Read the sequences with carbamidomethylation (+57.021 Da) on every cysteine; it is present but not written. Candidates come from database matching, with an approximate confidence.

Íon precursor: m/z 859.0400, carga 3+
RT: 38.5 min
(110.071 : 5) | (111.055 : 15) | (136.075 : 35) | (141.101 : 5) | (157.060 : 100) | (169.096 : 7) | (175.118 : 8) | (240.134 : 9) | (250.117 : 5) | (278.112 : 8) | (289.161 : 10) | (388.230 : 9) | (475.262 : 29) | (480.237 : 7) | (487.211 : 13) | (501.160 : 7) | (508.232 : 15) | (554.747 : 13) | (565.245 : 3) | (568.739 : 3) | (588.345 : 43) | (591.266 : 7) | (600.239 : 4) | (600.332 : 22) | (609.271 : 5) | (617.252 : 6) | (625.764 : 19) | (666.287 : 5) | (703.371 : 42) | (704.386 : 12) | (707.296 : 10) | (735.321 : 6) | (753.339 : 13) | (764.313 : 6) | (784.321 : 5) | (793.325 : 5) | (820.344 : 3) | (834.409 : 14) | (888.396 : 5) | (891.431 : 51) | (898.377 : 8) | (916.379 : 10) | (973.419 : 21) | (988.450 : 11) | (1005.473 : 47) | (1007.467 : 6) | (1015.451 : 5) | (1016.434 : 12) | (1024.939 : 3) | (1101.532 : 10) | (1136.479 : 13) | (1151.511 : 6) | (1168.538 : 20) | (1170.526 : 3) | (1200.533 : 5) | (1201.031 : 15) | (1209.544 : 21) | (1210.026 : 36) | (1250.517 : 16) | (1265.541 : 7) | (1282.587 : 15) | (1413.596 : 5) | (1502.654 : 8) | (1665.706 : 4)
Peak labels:
  175.118 y1 +R
  289.161 y2 +N
  388.230 y3 +V
  475.262 y4 +S
  588.345 y5 +L
  703.371 y6 +D
  834.409 y7 +M
  891.431 y8 +G
  1005.473 y9 +N
  1168.538 y10 +Y
  1282.587 y11 +N
  1502.654 y13 +GY
  1665.706 y14 +Y
  1209.544 y22++
  988.450 y9-NH3
  1151.511 y10-NH3
  1265.541 y11-NH3
  1015.451 y18-H2O++
  1200.533 y22-H2O++
  1201.031 y22-NH3++
  141.101 int PA-CO
  169.096 int PA
  240.134 int PAA
  250.117 int YN-CO
  278.112 int YN
  508.232 int PAAMH
  110.071 H immonium
  136.075 Y immonium
Candidate: [+42.0106]-DPAAMHTGSYGYNYNGMDLSVNR
Confidence in the match: 0.99
Modified residues: acetylation on the N-terminus | Formula: C109H159N31O38S2 | Calculated monoisotopic mass: 2574.0904 Da | Explained intensity: 52% | Bonds covered: 14 of 22 | Source protein: Homeobox protein Hox-B5 (HOXB5, P09067) | Location: 36-58 | Protein's organism: Homo sapiens | Observed mass: 2574.098 Da

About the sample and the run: This sample is of Homo sapiens origin. Proteins were digested with trypsin. These are HCD spectra.